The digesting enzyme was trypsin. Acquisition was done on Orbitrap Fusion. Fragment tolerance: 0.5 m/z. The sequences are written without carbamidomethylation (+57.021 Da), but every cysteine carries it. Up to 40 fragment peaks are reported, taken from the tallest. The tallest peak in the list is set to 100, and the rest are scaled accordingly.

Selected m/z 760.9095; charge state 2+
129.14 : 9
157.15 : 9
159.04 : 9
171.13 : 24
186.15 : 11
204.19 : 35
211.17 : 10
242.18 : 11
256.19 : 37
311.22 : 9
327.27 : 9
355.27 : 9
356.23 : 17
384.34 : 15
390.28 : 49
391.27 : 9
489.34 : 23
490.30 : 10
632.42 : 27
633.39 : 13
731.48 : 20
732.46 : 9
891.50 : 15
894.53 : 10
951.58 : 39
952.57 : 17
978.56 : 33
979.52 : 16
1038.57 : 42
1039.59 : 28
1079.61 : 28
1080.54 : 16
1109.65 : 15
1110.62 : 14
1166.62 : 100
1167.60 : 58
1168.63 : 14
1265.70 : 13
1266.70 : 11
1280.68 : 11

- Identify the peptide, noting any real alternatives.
  VGVVGASGYVGGETLR
Chance of being right: 99%

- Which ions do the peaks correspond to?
  y6 (632.42); y7 +V (731.48); y8 +Y (894.53); y9 +G (951.58); y10 +S (1038.57); y11 +A (1109.65); y12 +G (1166.62); y13 +V (1265.70); b2 +VG (157.15); b3 +V (256.19); b4 +V (355.27); a2 (129.14); a4 (327.27); a5 (384.34); y7 iso1 (732.46); y9 iso1 (952.57); y10 iso1 (1039.59); y12 iso1 (1167.60); y13 iso1 (1266.70)

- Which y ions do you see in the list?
  y6, y7, y8, y9, y10, y11, y12 and y13.

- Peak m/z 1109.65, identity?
  Assignment for m/z 1109.65: y11, i.e. the last 11 residues (ASGYVGGETLR), charge 1+.

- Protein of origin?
  Putative [LysW]-L-2-aminoadipate/[LysW]-L-glutamate phosphate reductase (lysY, A9A1K6), residues 3 to 18.